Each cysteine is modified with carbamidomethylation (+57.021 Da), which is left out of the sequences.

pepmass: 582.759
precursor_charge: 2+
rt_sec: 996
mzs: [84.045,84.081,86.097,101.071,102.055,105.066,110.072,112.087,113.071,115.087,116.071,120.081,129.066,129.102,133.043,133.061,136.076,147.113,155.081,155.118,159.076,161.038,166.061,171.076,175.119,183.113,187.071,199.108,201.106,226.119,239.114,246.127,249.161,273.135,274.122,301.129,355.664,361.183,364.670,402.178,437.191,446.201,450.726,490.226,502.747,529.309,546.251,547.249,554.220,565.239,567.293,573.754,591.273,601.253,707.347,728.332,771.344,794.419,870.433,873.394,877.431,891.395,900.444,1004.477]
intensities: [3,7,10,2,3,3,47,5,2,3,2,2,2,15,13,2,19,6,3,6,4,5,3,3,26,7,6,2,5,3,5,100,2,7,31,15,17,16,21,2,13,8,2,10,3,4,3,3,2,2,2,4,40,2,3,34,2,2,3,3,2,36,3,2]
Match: CLYHTEGER
Certainty: 0.99
Close rivals: nothing close
PTMs: only the fixed ones
Share of listed intensity explained: 78%
Bonds covered: 7 of 8
Source protein: Laminin subunit beta-1 (LAMB1, A0A8C0PGS7)
Peak labels:
m/z 84.045: imm E-H2O
m/z 86.097: imm L/I
m/z 102.055: imm E
m/z 110.072: imm H
m/z 112.087: imm R-NH3
m/z 133.043: a1
m/z 136.076: imm Y
m/z 159.076: int. EG-CO
m/z 175.119: y1
m/z 187.071: int. EG
m/z 239.114: int. HT
m/z 246.127: a2
m/z 273.135: int. YH-CO
m/z 274.122: b2
m/z 301.129: int. YH
m/z 355.664: y6-H2O++
m/z 361.183: y3
m/z 364.670: y6++
m/z 402.178: int. YHT
m/z 446.201: y7++
m/z 490.226: y4
m/z 502.747: y8++
m/z 573.754: precursor-H2O++
m/z 591.273: y5
m/z 728.332: y6
m/z 891.395: y7
m/z 1004.477: y8

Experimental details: The sample was taken from Canis lupus familiaris. The sample: strain: adipose-derived mesenchymal stem cells; material: secretome (conditioned culture medium); health: healthy donor; medium: serum-free DMEM low glucose, 48 h; extract: TCA/deoxycholate protein precipitation, trypsin digest. The digest was prepared with trypsin. Measurements were performed with Q Exactive Plus as the instrument.